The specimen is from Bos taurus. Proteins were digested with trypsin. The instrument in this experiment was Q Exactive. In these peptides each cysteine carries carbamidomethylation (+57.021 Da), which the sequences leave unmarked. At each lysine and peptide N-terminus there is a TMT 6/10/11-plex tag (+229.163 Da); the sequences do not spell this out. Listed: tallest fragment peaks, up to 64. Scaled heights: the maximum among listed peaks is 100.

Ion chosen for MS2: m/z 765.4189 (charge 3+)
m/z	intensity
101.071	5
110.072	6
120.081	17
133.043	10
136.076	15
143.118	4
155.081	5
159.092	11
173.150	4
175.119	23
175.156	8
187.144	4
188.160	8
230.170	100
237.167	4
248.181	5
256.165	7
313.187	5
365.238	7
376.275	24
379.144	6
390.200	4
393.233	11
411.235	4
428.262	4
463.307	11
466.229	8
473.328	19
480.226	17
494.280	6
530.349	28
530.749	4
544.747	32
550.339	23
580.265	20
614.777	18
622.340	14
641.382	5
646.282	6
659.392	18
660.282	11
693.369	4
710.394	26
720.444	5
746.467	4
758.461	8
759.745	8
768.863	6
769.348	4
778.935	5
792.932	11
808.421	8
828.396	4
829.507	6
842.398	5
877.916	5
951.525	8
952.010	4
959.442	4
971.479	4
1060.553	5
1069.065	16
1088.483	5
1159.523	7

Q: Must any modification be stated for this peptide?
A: No modifications to list.

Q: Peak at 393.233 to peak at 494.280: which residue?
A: For a gap of 101.047, the match is threonine (T), with residue mass 101.048.

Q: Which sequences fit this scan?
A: YTQWYQQKPGQGPVR
Reliability: 0.99

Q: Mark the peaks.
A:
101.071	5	imm(Q)
110.072	6	none
120.081	17	none
133.043	10	none
136.076	15	imm(Y)
143.118	4	none
155.081	5	none
159.092	11	imm(W)
173.150	4	none
175.119	23	y1+
175.156	8	none
187.144	4	none
188.160	8	none
230.170	100	tag ion
237.167	4	none
248.181	5	none
256.165	7	none
313.187	5	none
365.238	7	a1+
376.275	24	none
379.144	6	none
390.200	4	none
393.233	11	b1+
411.235	4	y4-NH3+
428.262	4	y4+
463.307	11	none
466.229	8	none
473.328	19	none
480.226	17	none
494.280	6	b2+
530.349	28	none
530.749	4	none
544.747	32	none
550.339	23	none
580.265	20	none
614.777	18	none
622.340	14	b3+
641.382	5	none
646.282	6	none
659.392	18	none
660.282	11	none
693.369	4	y7-NH3+
710.394	26	y7+
720.444	5	none
746.467	4	none
758.461	8	none
759.745	8	p-NH3+++
768.863	6	none
769.348	4	none
778.935	5	none
792.932	11	b8++
808.421	8	b4+
828.396	4	none
829.507	6	none
842.398	5	none
877.916	5	none
951.525	8	none
952.010	4	none
959.442	4	none
971.479	4	b5+
1060.553	5	none
1069.065	16	none
1088.483	5	none
1159.523	7	none

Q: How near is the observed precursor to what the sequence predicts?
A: With a calculated m/z of 765.4197, the error comes to -1.1 ppm.

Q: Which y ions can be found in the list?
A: y1, y4 and y7.